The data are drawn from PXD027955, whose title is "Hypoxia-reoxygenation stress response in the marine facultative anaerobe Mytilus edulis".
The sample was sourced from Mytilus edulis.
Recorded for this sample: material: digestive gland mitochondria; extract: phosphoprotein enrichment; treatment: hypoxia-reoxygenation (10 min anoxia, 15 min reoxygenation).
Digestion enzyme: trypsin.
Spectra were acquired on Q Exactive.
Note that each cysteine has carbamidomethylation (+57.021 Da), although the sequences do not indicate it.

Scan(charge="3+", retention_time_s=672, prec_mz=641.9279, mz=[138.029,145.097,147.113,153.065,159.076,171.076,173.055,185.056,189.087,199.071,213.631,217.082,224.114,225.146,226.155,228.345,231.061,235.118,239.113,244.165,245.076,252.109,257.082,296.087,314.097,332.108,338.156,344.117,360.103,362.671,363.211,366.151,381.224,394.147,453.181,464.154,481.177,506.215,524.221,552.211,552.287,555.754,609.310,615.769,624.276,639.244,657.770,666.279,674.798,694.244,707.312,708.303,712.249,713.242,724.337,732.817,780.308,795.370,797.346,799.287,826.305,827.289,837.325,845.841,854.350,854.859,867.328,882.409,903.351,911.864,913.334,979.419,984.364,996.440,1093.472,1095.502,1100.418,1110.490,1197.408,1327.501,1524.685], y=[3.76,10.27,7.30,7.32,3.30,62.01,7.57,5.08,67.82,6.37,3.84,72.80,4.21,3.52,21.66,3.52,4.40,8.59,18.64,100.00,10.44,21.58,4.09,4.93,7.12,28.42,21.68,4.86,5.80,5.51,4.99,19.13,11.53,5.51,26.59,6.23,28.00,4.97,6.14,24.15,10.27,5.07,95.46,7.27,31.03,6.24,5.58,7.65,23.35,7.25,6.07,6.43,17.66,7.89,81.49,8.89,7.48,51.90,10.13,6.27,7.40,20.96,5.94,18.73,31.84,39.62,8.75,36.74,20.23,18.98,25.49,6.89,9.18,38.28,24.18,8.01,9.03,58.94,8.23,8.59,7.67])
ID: TDDEDTHNNSADGGNHPK
P(correct): 99%
Calculated mass: 1922.7627 Da
Mass error: -0.4 ppm
Share of listed intensity explained: 72%
Backbone bonds with an ion: 15 of 17
Neutral mass: 1922.762 Da
Annotated peaks: 147.113 [y1], 159.076 [SA internal], 173.055 [DG internal], 189.087 [a2], 199.071 [b2-H2O], 217.082 [b2], 224.114 [HN-CO internal], 226.155 [y2-H2O], 231.061 [DD internal], 235.118 [HP internal], 239.113 [TH internal], 244.165 [y2], 245.076 [DE internal], 252.109 [HN internal], 314.097 [b3-H2O], 332.108 [b3], 344.117 [DGGN internal], 360.103 [DDE internal], 362.671 [y7²⁺], 363.211 [y3-H2O], 366.151 [HNN internal], 381.224 [y3], 453.181 [HNNS internal], 552.287 [y5], 555.754 [y11²⁺], 609.310 [y6], 615.769 [y12-NH3²⁺], 624.276 [y12²⁺], 674.798 [y13²⁺], 707.312 [y7-NH3], 724.337 [y7], 795.370 [y8], 845.841 [y16-NH3²⁺], 854.350 [y16²⁺], 854.859 [y16²⁺ iso1], 882.409 [y9], 903.351 [y17-NH3²⁺], 911.864 [y17²⁺], 979.419 [y10-NH3], 996.440 [y10], 1093.472 [y11-NH3], 1110.490 [y11]